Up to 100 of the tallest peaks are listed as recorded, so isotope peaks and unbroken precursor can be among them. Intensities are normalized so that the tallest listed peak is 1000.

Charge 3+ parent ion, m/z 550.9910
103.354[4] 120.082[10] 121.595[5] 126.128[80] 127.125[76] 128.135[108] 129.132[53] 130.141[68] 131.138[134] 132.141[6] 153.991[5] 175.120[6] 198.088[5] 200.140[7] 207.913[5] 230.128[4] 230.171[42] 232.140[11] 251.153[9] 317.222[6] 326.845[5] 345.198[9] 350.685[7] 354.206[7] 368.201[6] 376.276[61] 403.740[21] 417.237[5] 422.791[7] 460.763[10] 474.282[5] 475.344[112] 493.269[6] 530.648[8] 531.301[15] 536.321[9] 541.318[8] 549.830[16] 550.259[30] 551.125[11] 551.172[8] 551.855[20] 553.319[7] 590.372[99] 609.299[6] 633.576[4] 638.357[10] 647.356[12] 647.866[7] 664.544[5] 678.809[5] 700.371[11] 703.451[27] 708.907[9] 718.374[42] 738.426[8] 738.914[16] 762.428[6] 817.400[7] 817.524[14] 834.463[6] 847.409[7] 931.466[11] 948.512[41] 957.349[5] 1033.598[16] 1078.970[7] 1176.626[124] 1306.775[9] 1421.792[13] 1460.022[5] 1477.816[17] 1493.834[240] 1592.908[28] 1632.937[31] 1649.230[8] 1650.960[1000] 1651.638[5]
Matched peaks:
* 120.082 = imm F
* 126.128 = reporter ion
* 127.125 = reporter ion
* 128.135 = reporter ion
* 129.132 = reporter ion
* 130.141 = reporter ion
* 131.138 = reporter ion
* 132.141 = reporter ion isotope
* 230.171 = tag ion
* 251.153 = b2^2+
* 345.198 = b1
* 368.201 = b4^2+
* 376.276 = y1
* 475.344 = y2
* 531.301 = b7^2+
* 590.372 = y3
* 703.451 = y4
* 718.374 = b4-NH3
* 834.463 = b5
* 948.512 = b6
* 1176.626 = b8
* 1306.775 = y9
* 1650.960 = parent
Ranked matches:
  [TMT6plex]-DRFSVNLDVK[TMT6plex] (confidence 90%)
Modified residues: a TMT 6/10/11-plex tag on the N-terminus and a TMT 6/10/11-plex tag on K10
Elemental formula: C68[13C]8H125N17[15N]2O21
Monoisotopic mass: 1649.9507 Da
Error: +0.3 ppm
Matched intensity: 74%
Cleavages seen: 8 of 9
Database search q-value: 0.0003
From protein: Alpha-crystallin B chain (Cryab, P23927)
Residues: 73-82
Taxon: Mus musculus
Residues whose order the peaks leave open: F3-S4

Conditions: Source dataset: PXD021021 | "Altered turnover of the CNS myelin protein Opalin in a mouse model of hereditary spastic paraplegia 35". This one is from Mus musculus. Sample conditions: material: brain myelin; mixed conditions: wild type and FA2H knockout at 6, 13 and 17 months. Enzyme used for proteolysis: trypsin. MS instrument: LTQ Orbitrap Velos. Where isotope peaks gave a fragment's charge, it was converted to its singly charged m/z.